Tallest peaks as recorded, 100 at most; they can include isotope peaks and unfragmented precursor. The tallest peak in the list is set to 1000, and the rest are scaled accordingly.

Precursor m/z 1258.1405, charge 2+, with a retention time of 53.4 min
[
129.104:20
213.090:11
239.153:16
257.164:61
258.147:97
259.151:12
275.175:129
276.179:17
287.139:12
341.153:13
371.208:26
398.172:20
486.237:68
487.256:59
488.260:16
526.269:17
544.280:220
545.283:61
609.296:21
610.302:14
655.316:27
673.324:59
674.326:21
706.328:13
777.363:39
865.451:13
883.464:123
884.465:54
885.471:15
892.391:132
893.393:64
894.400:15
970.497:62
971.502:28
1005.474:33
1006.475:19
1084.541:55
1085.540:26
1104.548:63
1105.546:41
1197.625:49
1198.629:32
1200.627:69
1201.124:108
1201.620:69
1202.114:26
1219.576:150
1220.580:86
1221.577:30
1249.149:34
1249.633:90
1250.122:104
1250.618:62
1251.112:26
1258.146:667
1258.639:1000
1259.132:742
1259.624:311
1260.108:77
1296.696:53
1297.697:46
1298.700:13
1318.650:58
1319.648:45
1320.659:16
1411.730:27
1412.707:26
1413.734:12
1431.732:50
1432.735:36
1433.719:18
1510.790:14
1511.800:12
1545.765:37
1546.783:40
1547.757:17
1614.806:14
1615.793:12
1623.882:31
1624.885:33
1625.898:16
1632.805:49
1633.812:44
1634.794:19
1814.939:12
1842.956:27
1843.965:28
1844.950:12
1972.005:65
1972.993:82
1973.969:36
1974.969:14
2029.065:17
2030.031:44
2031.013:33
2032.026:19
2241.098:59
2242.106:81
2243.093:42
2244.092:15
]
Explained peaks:
m/z 275.18: y2 +QK
m/z 487.26: y4 +PD
m/z 544.28: y5 +G
m/z 673.32: y6 +E
m/z 883.46: y8 +PL
m/z 970.50: y9 +S
m/z 1084.54: y10 +N
m/z 1197.63: y11 +L
m/z 1296.70: y12 +V
m/z 1411.73: y13 +D
m/z 1510.79: y14 +V
m/z 1623.88: y15 +I
m/z 2030.03: y19
m/z 706.33: b6
m/z 777.36: b7 +A
m/z 892.39: b8 +D
m/z 1005.47: b9 +I
m/z 1104.55: b10 +V
m/z 1219.58: b11 +D
m/z 1318.65: b12 +V
m/z 1431.73: b13 +L
m/z 1545.77: b14 +N
m/z 1632.81: b15 +S
m/z 865.45: b16^2 +P
m/z 1842.96: b17 +L
m/z 1972.01: b18 +E
m/z 2029.07: b19 +G
m/z 2241.10: b21 +PD
m/z 129.10: y1-H2O
m/z 257.16: y2-H2O
m/z 258.15: y2-NH3
m/z 526.27: y5-H2O
m/z 655.32: y6-H2O
m/z 1413.73: b13-H2O
m/z 1614.81: b15-H2O
m/z 1249.15: p-H2O^2
m/z 1249.63: p-NH3^2
m/z 1258.15: p^2
m/z 213.09: internal PD
m/z 398.17: internal GPDQ
m/z 609.30: internal PLEGPD
m/z 259.15: y2-NH3 M+1
m/z 276.18: y2 M+1
m/z 488.26: y4 M+1
m/z 545.28: y5 M+1
m/z 610.30: internal PLEGPD M+1
m/z 674.33: y6 M+1
m/z 884.47: y8 M+1
m/z 885.47: y8 M+2
m/z 893.39: b8 M+1
m/z 894.40: b8 M+2
m/z 971.50: y9 M+1
m/z 1006.48: b9 M+1
m/z 1085.54: y10 M+1
m/z 1105.55: b10 M+1
m/z 1198.63: y11 M+1
m/z 1220.58: b11 M+1
m/z 1221.58: b11 M+2
m/z 1258.64: p^2 M+1
m/z 1259.13: p^2 M+2
m/z 1259.62: p^2 M+3
m/z 1297.70: y12 M+1
m/z 1298.70: y12 M+2
m/z 1319.65: b12 M+1
m/z 1320.66: b12 M+2
m/z 1432.74: b13 M+1
m/z 1511.80: y14 M+1
m/z 1624.89: y15 M+1
m/z 1625.90: y15 M+2
m/z 1633.81: b15 M+1
m/z 1843.97: b17 M+1
m/z 1972.99: b18 M+1
m/z 2242.11: b21 M+1
m/z 2243.09: b21 M+2
m/z 2244.09: b21 M+3
Leading candidate: (ac)-VTKDGYADIVDVLNSPLEGPDQK [99%]
Molecular formula: C110H175N27O40
Share of listed intensity explained: 86%
Bonds covered: 16 of 22

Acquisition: The sample was prepared from Homo sapiens. The protein sample was treated with trypsin for digestion. Fragment ions were generated by HCD.